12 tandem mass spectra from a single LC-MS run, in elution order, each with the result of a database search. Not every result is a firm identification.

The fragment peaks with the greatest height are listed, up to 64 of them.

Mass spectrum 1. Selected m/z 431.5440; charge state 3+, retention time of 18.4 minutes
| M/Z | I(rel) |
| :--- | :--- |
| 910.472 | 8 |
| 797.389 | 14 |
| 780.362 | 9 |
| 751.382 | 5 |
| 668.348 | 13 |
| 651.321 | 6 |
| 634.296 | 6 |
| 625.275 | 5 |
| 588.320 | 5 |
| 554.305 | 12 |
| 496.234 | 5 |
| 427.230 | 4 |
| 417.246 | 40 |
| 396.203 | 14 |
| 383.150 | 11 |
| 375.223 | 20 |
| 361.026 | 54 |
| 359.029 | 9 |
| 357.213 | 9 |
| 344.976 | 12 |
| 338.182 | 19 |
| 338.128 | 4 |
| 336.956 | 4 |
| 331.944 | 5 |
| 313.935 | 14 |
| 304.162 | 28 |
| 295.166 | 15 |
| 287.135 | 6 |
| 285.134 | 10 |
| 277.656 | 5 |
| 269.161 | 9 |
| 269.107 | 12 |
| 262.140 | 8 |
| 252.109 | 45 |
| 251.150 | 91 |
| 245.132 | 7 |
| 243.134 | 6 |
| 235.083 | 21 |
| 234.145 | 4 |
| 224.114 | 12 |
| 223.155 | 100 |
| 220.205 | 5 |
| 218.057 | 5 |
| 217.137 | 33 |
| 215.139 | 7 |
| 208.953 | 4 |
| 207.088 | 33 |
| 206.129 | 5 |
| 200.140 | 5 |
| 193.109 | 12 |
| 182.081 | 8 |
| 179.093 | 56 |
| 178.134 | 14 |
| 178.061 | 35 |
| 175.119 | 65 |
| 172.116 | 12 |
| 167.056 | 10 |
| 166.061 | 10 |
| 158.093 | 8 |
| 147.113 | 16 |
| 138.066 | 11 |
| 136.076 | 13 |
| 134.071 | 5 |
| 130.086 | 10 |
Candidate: [Carbamidomethyl]-GHMLENHIER (weak, 45%); else GH[Carbamidomethyl]MLENHIER (very weak, 25%)
Peak assignments under the best match: {"158.093": "y(1)-NH3", "175.119": "y(1)", "224.114": "a(2)", "252.109": "b(2)", "277.656": "y(4)++", "287.135": "y(2)-NH3", "304.162": "y(2)", "383.150": "b(3)", "417.246": "y(3)", "496.234": "b(4)", "554.305": "y(4)", "625.275": "b(5)", "651.321": "y(5)-NH3", "668.348": "y(5)", "780.362": "y(6)-NH3", "797.389": "y(6)", "910.472": "y(7)"}

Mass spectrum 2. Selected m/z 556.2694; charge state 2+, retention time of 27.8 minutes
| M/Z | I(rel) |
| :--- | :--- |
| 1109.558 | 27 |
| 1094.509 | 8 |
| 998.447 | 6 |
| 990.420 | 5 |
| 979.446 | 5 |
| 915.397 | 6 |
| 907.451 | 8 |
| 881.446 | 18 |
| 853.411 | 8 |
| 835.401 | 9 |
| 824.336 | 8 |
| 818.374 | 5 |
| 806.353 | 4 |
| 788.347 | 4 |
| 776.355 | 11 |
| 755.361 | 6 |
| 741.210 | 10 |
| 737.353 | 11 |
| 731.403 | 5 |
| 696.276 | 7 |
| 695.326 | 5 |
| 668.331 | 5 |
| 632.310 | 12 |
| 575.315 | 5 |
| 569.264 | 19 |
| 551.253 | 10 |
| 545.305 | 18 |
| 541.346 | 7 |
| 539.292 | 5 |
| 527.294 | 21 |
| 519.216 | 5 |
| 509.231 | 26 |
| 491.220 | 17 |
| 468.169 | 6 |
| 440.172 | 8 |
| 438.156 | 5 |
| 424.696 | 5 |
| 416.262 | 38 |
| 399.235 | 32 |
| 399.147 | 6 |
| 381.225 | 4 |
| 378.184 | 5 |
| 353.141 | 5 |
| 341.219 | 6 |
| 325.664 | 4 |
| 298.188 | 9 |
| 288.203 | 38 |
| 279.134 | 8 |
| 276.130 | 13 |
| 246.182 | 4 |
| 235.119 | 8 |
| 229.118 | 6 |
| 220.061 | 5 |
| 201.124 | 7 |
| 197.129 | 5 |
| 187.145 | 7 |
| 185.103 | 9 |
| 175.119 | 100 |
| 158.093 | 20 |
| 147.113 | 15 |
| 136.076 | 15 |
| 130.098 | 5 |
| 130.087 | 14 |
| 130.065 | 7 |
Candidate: no reliable match

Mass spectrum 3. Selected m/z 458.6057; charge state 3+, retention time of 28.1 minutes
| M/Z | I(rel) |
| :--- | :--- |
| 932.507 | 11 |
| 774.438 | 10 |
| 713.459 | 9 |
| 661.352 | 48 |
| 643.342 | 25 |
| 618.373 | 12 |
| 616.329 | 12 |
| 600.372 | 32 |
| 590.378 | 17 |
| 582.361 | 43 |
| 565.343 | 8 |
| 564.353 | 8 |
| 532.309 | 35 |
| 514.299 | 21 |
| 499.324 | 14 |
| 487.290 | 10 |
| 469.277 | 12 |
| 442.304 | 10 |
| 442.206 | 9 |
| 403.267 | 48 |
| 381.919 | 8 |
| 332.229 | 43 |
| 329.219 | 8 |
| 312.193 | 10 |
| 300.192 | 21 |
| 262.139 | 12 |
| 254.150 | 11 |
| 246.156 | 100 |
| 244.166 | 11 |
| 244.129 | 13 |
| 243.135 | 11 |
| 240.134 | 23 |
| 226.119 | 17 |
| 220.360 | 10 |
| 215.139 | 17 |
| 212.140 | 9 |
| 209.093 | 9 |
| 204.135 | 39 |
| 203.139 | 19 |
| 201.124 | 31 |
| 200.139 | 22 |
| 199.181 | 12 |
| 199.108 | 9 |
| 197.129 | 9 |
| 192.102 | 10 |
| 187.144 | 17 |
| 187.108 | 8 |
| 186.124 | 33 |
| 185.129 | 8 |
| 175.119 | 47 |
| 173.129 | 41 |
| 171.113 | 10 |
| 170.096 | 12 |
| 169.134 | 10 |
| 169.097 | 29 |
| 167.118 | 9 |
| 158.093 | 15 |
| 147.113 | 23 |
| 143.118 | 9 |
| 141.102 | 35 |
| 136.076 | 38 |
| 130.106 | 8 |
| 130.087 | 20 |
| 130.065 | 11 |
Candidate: KSLLGTLEEAK[Carbamidomethyl]K (weak, 50%); else KSLLGTLEEAKK[Carbamidomethyl] (very weak, 25%)
Peak assignments under the best match: {"130.087": "y(1)-NH3", "147.113": "y(1)", "199.108": "b(2)-NH3", "312.193": "b(3)-NH3", "329.219": "b(3)", "332.229": "y(2)", "403.267": "y(3)", "442.304": "b(4)", "499.324": "b(5)", "514.299": "y(4)-H2O", "532.309": "y(4)", "582.361": "b(6)-H2O", "600.372": "b(6)", "643.342": "y(5)-H2O", "661.352": "y(5)", "713.459": "b(7)", "774.438": "y(6)", "932.507": "y(8)"}

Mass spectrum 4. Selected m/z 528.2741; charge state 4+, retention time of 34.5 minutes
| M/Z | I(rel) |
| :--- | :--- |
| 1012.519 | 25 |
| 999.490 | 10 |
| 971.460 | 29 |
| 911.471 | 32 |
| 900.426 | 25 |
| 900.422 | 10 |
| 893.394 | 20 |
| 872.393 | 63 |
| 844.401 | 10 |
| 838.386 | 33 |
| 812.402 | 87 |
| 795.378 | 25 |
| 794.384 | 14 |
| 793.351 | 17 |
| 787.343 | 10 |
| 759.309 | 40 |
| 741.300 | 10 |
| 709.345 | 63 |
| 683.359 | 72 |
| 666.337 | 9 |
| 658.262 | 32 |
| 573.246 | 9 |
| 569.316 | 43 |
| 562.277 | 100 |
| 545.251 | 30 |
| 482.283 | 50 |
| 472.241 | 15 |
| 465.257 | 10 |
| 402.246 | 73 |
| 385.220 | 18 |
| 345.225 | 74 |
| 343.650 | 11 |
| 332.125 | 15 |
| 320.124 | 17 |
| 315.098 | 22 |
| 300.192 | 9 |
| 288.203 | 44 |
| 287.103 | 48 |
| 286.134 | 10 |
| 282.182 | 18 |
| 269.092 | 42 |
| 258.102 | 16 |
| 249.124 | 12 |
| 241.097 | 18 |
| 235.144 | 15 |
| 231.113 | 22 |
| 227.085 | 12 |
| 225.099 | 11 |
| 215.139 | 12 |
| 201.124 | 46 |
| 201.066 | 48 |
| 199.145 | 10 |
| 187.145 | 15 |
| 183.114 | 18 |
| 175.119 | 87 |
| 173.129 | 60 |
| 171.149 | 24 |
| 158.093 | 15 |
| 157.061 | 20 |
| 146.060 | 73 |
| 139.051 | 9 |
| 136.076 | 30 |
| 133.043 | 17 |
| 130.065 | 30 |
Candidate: M[Oxidation]RPSTD[Dehydrated]TLVVTVENSHGLR (very weak, 30%); else M[Oxidation]RPS[Dehydrated]TDTLVVTVENSHGLR (very weak, 25%); else M[Oxidation]RPST[Dehydrated]DTLVVTVENSHGLR (very weak, 20%); else M[Oxidation]RPSTDT[Dehydrated]LVVTVENSHGLR (very weak, 5%)
Protein match: C4a anaphylatoxin (LOC100059239, A0A9L0R7H5)
Residues: 167-185
Peak assignments under the best match: {"158.093": "y(1)-NH3", "175.119": "y(1)", "282.182": "VVT-H2O internal", "286.134": "b(2)-H2O", "288.203": "y(2)", "300.192": "VVT internal", "343.650": "b(6)++", "345.225": "y(3)", "465.257": "y(4)-NH3", "482.283": "y(4)", "569.316": "y(5)", "666.337": "y(6)-NH3", "683.359": "y(6)", "787.343": "b(7)", "794.384": "y(7)-H2O", "795.378": "y(7)-NH3", "812.402": "y(7)", "900.426": "b(8)", "911.471": "y(8)", "999.490": "b(9)", "1012.519": "y(9)"}

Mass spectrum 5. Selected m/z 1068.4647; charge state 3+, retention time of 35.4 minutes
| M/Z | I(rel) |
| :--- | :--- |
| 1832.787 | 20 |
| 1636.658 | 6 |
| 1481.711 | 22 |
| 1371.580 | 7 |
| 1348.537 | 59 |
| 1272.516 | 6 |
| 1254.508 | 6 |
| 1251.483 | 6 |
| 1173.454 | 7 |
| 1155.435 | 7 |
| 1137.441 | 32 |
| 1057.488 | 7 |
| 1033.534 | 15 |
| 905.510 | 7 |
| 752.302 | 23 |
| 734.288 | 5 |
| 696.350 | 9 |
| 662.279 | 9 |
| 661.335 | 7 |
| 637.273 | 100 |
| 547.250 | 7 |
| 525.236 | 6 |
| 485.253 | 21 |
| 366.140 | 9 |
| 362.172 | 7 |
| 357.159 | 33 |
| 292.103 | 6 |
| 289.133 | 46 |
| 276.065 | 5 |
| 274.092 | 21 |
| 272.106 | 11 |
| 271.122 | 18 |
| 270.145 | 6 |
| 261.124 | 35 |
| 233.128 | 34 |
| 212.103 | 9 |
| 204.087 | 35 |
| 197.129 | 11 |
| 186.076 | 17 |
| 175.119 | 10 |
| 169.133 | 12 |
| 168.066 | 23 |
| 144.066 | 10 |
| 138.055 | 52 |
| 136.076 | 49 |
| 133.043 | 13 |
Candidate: YPYTGQDC[Carbamidomethyl]STVVPVC[Carbamidomethyl]KPNPC[Carbamidomethyl]QN[Deamidated]GGTC[Carbamidomethyl]SR (strong, 90%)
Protein match: Hyaluronan binding protein 2 (HABP2, F6VZ73)
Residues: 112-139
Peak assignments: {"133.043": "immonium C(cam)", "136.076": "immonium Y", "169.133": "VP-CO internal", "175.119": "y(1)", "197.129": "VP internal", "212.103": "PN internal", "233.128": "a(2)", "261.124": "b(2)", "276.065": "DC[Carbamidomethyl] internal", "289.133": "C[Carbamidomethyl]K internal", "357.159": "PVC[Carbamidomethyl] internal", "362.172": "PYT internal", "485.253": "PVC[Carbamidomethyl]K internal", "525.236": "b(4)", "547.250": "PYTGQ internal", "637.273": "y(6)", "662.279": "PYTGQD internal", "696.350": "PVC[Carbamidomethyl]KPN internal", "734.288": "y(7)-H2O", "752.302": "y(7)", "1057.488": "y(19)-H2O++", "1137.441": "y(10)", "1155.435": "b(10)-H2O", "1173.454": "b(10)", "1251.483": "y(11)", "1254.508": "b(11)-H2O", "1272.516": "b(11)", "1348.537": "y(12)", "1371.580": "b(12)", "1636.658": "y(14)", "1832.787": "y(16)"}

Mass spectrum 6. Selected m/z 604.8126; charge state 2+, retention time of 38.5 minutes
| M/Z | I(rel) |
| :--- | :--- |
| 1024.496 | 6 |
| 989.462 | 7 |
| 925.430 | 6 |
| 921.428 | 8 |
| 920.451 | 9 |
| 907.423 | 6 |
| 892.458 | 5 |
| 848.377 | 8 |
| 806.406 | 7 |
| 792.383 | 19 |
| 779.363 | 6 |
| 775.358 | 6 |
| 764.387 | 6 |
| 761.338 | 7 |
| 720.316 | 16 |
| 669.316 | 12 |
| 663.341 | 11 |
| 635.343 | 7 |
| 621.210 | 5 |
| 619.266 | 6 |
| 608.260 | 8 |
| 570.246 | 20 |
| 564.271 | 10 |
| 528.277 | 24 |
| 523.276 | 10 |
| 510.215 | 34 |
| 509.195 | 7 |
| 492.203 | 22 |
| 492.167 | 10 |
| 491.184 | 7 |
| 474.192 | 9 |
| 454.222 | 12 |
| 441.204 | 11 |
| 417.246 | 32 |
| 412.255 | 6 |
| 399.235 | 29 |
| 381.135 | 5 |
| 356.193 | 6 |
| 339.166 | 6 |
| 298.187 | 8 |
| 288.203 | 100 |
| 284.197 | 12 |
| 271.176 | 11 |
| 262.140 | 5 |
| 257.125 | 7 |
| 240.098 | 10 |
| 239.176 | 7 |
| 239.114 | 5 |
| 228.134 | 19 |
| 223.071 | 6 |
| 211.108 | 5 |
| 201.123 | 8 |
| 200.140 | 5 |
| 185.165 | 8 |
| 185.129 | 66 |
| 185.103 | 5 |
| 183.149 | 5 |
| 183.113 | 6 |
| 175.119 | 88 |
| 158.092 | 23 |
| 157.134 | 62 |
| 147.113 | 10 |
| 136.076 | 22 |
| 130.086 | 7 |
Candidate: ALVQQVEELR and an aluminium ion in place of three protons (+23.958 Da), position not fixed by the fragments (strong, 90%)
Protein match: Apolipoprotein A-IV (APOA4, F6RZ27)
Residues: 320-329
Peak assignments: {"157.134": "a(2)", "158.092": "y(1)-NH3", "175.119": "y(1)", "185.129": "b(2)", "200.140": "VQ-CO internal", "228.134": "VQ internal", "257.125": "QQ internal", "271.176": "y(2)-NH3", "284.197": "b(3)", "288.203": "y(2)", "356.193": "VQQ internal", "381.135": "QVE[Cation:Al] internal", "399.235": "y(3)-H2O", "412.255": "b(4)", "417.246": "y(3)", "509.195": "QQVE[Cation:Al] internal", "570.246": "y(4)", "669.316": "y(5)", "764.387": "a(7)", "775.358": "b(7)-NH3", "779.363": "y(6)-H2O", "792.383": "b(7)", "907.423": "y(7)-H2O", "921.428": "b(8)", "925.430": "y(7)", "1024.496": "y(8)"}

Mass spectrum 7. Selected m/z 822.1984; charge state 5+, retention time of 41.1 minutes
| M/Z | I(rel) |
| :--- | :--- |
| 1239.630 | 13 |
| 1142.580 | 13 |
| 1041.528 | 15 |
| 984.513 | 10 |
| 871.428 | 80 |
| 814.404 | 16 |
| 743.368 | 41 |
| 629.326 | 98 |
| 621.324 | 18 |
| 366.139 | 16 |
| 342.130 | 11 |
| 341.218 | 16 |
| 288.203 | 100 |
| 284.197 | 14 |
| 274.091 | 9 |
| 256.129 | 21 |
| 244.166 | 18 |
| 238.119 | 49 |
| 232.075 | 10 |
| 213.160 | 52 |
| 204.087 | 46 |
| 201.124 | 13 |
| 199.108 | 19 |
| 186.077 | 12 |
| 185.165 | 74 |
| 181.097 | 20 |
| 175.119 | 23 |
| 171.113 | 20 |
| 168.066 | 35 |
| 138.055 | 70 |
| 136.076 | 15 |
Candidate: IVAC[Carbamidomethyl]ASYKPDKEESSSGSSHAVM[Oxidation]DISLPTGIGANPEDLR selected as M+2 (moderate, 70%); else IVAC[Carbamidomethyl]ASYKP[Oxidation]DKEESSSGSSHAVMDISLPTGIGANPEDLR selected as M+2 (very weak, 10%); else IVAC[Carbamidomethyl]ASYKPDKEESSSGSSH[Oxidation]AVMDISLPTGIGANPEDLR selected as M+2 (very weak, 5%)
Protein match: Complement C5 (C5, A0A9L0RMF3)
Residues: 1402-1440
Peak assignments under the best match: {"136.076": "immonium Y", "171.113": "VA internal", "175.119": "y(1)", "181.097": "PT-H2O internal", "185.165": "a(2)", "199.108": "PT internal", "201.124": "IS internal", "213.160": "b(2)", "232.075": "AC[Carbamidomethyl] internal", "238.119": "PTG-H2O internal", "256.129": "PTG internal", "284.197": "b(3)", "288.203": "y(2)", "342.130": "PED internal", "629.326": "y(5)", "743.368": "y(6)", "814.404": "y(7)", "871.428": "y(8)", "984.513": "y(9)", "1041.528": "y(10)", "1142.580": "y(11)", "1239.630": "y(12)"}

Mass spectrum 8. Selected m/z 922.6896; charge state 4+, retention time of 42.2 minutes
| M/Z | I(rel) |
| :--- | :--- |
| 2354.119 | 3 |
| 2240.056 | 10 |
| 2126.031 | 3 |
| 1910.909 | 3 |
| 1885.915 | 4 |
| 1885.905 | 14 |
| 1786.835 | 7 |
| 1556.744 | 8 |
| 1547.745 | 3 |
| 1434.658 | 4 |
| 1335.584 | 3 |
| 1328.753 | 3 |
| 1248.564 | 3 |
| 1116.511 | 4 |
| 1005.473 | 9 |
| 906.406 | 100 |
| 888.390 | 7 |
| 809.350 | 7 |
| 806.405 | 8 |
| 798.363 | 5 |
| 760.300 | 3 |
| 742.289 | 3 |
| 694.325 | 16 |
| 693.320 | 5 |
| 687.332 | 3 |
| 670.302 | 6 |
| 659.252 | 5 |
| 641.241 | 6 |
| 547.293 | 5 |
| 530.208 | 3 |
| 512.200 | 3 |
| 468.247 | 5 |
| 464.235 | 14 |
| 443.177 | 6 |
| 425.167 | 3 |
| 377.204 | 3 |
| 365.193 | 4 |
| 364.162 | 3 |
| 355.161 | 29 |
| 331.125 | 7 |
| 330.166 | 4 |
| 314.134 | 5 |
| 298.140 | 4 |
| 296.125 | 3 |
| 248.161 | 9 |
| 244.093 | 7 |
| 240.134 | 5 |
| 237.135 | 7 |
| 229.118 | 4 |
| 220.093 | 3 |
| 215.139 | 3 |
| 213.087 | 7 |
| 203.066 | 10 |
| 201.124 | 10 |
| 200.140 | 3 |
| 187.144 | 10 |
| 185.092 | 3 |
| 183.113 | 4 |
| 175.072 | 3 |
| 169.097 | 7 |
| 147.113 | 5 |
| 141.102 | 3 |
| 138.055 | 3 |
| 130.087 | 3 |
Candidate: TLDPEHLGQN[Ammonia-loss]GVQREEVPAADLSDQVPDTESETK (weak, 40%); else TLDPEHLGQ[Ammonia-loss]NGVQREEVPAADLSDQVPDTESETK (very weak, 15%); else TLDPEHLGQNGVQ[Ammonia-loss]REEVPAADLSDQVPDTESETK (very weak, 15%)
Peak assignments under the best match: {"130.087": "y(1)-NH3", "141.102": "PA-CO internal", "147.113": "y(1)", "169.097": "PA internal", "175.072": "SD-CO internal", "183.113": "LS-H2O internal", "185.092": "DP-CO internal", "187.144": "a(2)", "201.124": "LS internal", "203.066": "SD internal", "213.087": "DP internal", "215.139": "b(2)", "229.118": "LD internal", "240.134": "PAA internal", "244.093": "DQ internal", "248.161": "y(2)", "296.125": "PDT-H2O internal", "314.134": "PDT internal", "330.166": "b(3)", "331.125": "SDQ internal", "355.161": "PAAD internal", "364.162": "PEH internal", "377.204": "y(3)", "443.177": "PDTE internal", "464.235": "y(4)", "468.247": "PAADL internal", "530.208": "PDTES internal", "659.252": "PDTESE internal", "693.320": "b(6)", "694.325": "y(6)", "806.405": "b(7)", "809.350": "y(7)", "888.390": "y(8)-H2O", "906.406": "y(8)", "1005.473": "y(9)", "1116.511": "y(10)-NH3", "1248.564": "y(11)", "1335.584": "y(12)", "1786.835": "b(16)", "1885.905": "b(17)", "2240.056": "b(21)"}

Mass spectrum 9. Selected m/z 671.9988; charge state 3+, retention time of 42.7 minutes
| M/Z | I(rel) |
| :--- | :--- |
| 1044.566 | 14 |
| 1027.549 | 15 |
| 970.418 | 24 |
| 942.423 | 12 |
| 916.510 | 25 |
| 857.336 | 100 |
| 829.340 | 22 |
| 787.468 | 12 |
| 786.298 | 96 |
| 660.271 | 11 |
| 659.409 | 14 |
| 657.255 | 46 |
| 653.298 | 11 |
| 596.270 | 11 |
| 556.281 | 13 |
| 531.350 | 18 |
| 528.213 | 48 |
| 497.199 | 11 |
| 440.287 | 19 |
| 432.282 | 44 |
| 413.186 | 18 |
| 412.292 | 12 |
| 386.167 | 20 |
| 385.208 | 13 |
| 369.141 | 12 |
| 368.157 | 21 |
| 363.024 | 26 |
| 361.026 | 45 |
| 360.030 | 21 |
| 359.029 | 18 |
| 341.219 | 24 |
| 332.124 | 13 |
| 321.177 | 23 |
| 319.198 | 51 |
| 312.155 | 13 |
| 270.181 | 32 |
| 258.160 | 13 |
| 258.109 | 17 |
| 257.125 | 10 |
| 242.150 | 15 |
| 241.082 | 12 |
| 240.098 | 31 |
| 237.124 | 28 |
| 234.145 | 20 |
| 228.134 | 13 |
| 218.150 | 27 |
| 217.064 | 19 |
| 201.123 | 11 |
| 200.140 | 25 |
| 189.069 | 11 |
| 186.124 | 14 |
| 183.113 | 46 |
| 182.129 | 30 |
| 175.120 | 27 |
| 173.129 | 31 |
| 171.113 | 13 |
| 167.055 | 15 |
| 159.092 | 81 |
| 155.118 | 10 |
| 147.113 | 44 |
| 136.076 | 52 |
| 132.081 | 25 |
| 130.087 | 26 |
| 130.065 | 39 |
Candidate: M[Oxidation]S[Dehydrated]PVDEEALQEQQVLTAK (weak, 55%); else M[Oxidation]SPVD[Dehydrated]EEALQEQQVLTAK (very weak, 25%)
Protein match: Angiotensinogen (AGT, F6W4R2)
Residues: 92-109
Peak assignments under the best match: {"130.087": "y(1)-NH3", "147.113": "y(1)", "189.069": "a(2)", "200.140": "y(2)-H2O", "201.123": "y(2)-NH3", "217.064": "b(2)", "218.150": "y(2)", "228.134": "QV internal", "240.098": "QE-H2O internal", "242.150": "LQ internal", "257.125": "QQ internal", "258.109": "QE internal", "312.155": "PVD internal", "319.198": "y(3)", "341.219": "QVL internal", "368.157": "QEQ-H2O internal", "386.167": "QEQ internal", "413.186": "b(4)", "432.282": "y(4)", "528.213": "b(5)", "531.350": "y(5)", "657.255": "b(6)", "659.409": "y(6)", "786.298": "b(7)", "787.468": "y(7)", "829.340": "a(8)", "857.336": "b(8)", "916.510": "y(8)", "942.423": "a(9)", "970.418": "b(9)", "1027.549": "y(9)-NH3", "1044.566": "y(9)"}

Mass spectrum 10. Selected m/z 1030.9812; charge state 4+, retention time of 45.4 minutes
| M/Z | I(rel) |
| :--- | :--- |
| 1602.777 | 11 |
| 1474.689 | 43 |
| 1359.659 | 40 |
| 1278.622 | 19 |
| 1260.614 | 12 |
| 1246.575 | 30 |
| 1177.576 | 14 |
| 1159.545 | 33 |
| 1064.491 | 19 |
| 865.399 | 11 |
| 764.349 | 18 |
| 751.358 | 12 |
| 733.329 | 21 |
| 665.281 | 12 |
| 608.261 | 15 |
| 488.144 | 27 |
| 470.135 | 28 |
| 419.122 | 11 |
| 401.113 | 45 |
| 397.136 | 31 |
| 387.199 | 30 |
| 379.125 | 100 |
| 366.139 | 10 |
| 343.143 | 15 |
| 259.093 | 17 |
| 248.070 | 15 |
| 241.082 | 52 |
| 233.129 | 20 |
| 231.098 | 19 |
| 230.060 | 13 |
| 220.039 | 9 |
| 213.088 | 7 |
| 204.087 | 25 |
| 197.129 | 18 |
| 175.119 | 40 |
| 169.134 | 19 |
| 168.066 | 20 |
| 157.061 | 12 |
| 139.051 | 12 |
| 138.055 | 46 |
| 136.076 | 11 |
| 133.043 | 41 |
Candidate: EEC[Carbamidomethyl]SIPVC[Carbamidomethyl]GGHGVTAQLTPYSSSTKN[Deamidated]LSPSLESC[Carbamidomethyl]VPDR (strong, 85%)
Protein match: Prothrombin (F2, F7BFJ1)
Residues: 180-217
Peak assignments: {"133.043": "immonium C(cam)", "136.076": "immonium Y", "169.134": "PV-CO internal", "175.119": "y(1)", "197.129": "PV internal", "213.088": "PD internal", "230.060": "C[Carbamidomethyl]S-H2O internal", "231.098": "a(2)", "241.082": "b(2)-H2O", "248.070": "C[Carbamidomethyl]S internal", "259.093": "b(2)", "387.199": "y(3)", "401.113": "b(3)-H2O", "419.122": "b(3)", "488.144": "b(4)-H2O", "608.261": "PVC[Carbamidomethyl]GGH internal", "733.329": "y(6)", "1064.491": "y(19)++", "1159.545": "y(10)", "1246.575": "y(11)", "1359.659": "y(12)", "1474.689": "y(13)", "1602.777": "y(14)"}

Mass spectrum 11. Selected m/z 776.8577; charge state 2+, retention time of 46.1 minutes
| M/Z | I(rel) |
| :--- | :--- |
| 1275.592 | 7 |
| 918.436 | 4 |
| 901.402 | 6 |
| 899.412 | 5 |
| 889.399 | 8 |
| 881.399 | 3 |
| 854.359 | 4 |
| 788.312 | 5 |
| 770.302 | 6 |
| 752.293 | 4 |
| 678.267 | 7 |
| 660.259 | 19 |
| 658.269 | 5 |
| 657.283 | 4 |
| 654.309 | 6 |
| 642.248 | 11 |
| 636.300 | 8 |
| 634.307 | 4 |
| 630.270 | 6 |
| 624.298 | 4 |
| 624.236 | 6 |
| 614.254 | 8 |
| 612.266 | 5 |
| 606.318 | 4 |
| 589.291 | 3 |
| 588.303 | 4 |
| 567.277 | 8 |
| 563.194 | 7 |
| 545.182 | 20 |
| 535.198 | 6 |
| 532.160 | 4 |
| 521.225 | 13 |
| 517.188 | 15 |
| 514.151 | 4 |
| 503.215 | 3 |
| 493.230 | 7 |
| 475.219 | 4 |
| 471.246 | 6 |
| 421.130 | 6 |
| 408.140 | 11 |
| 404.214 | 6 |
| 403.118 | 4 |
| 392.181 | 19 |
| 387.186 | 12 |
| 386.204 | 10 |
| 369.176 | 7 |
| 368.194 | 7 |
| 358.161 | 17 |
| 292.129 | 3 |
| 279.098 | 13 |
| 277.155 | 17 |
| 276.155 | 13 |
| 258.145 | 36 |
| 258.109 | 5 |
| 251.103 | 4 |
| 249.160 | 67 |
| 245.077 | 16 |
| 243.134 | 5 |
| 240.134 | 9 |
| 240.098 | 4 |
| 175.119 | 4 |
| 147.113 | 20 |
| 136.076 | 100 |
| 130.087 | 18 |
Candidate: LYDELLQSYQEK and an aluminium ion in place of three protons (+23.958 Da), position not fixed by the fragments (strong, 90%)
Protein match: Clusterin (CLU, Q29482)
Residues: 340-351
Peak assignments: {"130.087": "y(1)-NH3", "136.076": "immonium Y", "147.113": "y(1)", "240.098": "QE-H2O internal", "249.160": "a(2)", "251.103": "SY internal", "258.109": "QE internal", "258.145": "y(2)-H2O", "276.155": "y(2)", "277.155": "b(2)", "279.098": "YD internal", "292.129": "YQ internal", "386.204": "y(3)-H2O", "387.186": "y(3)-NH3", "392.181": "b(3)", "404.214": "y(3)", "517.188": "a(4)", "545.182": "b(4)", "567.277": "y(4)", "630.270": "y(10)-NH3++", "636.300": "y(5)-H2O", "654.309": "y(5)", "658.269": "b(5)", "881.399": "b(7)-H2O", "899.412": "b(7)"}

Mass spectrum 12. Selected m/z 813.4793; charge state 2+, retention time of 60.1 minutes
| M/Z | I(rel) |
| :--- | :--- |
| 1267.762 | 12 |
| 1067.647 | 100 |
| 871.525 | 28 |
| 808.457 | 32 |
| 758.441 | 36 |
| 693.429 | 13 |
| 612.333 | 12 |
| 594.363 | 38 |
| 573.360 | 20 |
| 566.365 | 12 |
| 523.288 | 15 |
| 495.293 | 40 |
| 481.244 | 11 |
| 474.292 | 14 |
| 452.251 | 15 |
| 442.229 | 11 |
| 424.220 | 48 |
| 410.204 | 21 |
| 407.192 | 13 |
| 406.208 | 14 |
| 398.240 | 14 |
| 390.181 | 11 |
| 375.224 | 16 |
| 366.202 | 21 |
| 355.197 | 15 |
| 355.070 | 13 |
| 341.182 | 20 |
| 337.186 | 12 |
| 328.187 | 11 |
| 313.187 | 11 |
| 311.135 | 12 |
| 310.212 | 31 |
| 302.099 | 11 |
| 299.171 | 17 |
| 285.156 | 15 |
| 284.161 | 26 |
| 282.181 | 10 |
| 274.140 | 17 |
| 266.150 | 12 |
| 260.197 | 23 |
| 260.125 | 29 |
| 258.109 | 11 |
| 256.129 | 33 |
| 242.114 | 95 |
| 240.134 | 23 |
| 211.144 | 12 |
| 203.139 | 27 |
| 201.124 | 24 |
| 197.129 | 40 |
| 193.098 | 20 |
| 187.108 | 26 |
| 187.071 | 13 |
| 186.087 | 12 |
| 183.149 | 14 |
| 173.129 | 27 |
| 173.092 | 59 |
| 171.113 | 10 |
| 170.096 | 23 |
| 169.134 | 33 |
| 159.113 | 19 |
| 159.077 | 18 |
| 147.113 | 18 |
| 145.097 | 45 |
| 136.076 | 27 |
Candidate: TASVSLPVIGQVVDLK (very strong, 99%)
Cleavage: one end was not made by the enzyme
Peak assignments: {"145.097": "a(2)", "147.113": "y(1)", "173.092": "b(2)", "242.114": "b(3)-H2O", "256.129": "SVS-H2O internal", "260.125": "b(3)", "260.197": "y(2)", "274.140": "SVS internal", "285.156": "GQV internal", "299.171": "IGQ internal", "310.212": "LPV internal", "328.187": "VDL internal", "341.182": "b(4)-H2O", "375.224": "y(3)", "398.240": "VIGQ internal", "442.229": "QVVD internal", "474.292": "y(4)", "495.293": "PVIGQ internal", "573.360": "y(5)", "594.363": "PVIGQV internal", "758.441": "y(7)", "871.525": "y(8)", "1067.647": "y(10)", "1267.762": "y(12)"}

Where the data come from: Derived from Equus caballus. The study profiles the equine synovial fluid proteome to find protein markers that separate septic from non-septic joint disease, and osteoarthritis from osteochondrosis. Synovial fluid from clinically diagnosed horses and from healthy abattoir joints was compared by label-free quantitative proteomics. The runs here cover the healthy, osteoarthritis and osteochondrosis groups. Synovial fluid treated with hyaluronidase, low-abundance proteins enriched with ProteoMiner beads, on-bead trypsin digestion with RapiGest; nano-LC C18 2 h gradient, Q Exactive HF positive DDA top12 HCD; Progenesis QI label-free quantification. The sample: material: synovial fluid; health: osteochondrosis; extract: ProteoMiner low-abundance protein enrichment, on-bead tryptic digest. The peptides come from proteins digested with trypsin.